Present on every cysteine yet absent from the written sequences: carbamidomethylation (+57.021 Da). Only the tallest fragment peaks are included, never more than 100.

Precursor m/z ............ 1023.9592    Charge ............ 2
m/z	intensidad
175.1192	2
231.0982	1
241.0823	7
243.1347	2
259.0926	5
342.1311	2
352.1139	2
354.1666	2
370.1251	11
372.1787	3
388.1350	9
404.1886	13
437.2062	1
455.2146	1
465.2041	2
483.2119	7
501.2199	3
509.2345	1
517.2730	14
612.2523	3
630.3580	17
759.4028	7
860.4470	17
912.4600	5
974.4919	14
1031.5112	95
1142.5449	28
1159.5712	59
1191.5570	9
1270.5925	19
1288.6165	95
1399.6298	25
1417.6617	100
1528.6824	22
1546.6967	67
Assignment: EEELEEEQGNTELINDR
Assignment confidence: secure
Formula: C82H131N23O38 | Calculated monoisotopic mass: 2045.9025 Da | Explained intensity: 93% | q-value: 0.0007 | Protein: Myosin-9 (MYH9, P35579) | Residues: 1735-1751 | Species: Homo sapiens | Measured neutral mass: 2045.904 Da | Specificity: one end was not made by the enzyme | Residues whose order the peaks leave open: N15-D16
Explained peaks:
m/z 1417.6617: y(12)
m/z 1288.6165: y(11)
m/z 1031.5112: y(9)
m/z 1546.6967: y(13)
m/z 1159.5712: y(10)
m/z 1142.5449: y(10)-NH3
m/z 1528.6824: y(13)-H2O
m/z 1270.5925: y(11)-H2O
m/z 860.4470: y(7)
m/z 630.3580: y(5)
m/z 517.2730: y(4)
m/z 974.4919: y(8)
m/z 404.1886: y(3)
m/z 370.1251: b(3)-H2O
m/z 388.1350: b(3)
m/z 759.4028: y(6)
m/z 483.2119: b(4)-H2O
m/z 241.0823: b(2)-H2O
m/z 259.0926: b(2)
m/z 501.2199: b(4)
m/z 612.2523: b(5)-H2O
m/z 372.1787: EEL internal
m/z 243.1347: EL internal
m/z 175.1192: y(1)
m/z 354.1666: EEL-H2O internal
m/z 231.0982: a(2)

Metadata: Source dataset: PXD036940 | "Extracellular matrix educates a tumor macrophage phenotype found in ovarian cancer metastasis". Sample species: Homo sapiens. Decellularized tissue sections; ECM enriched, solubilized in 8 M urea, reduced, alkylated, Lys-C and trypsin digested; label-free nanoUPLC-MS/MS (Orbitrap), Mascot search. Conditions of this sample: clinical group: ovarian cancer metastasis; extract: ECM enrichment, urea solubilization, trypsin digest. Protease used: trypsin. Data acquired on Q Exactive.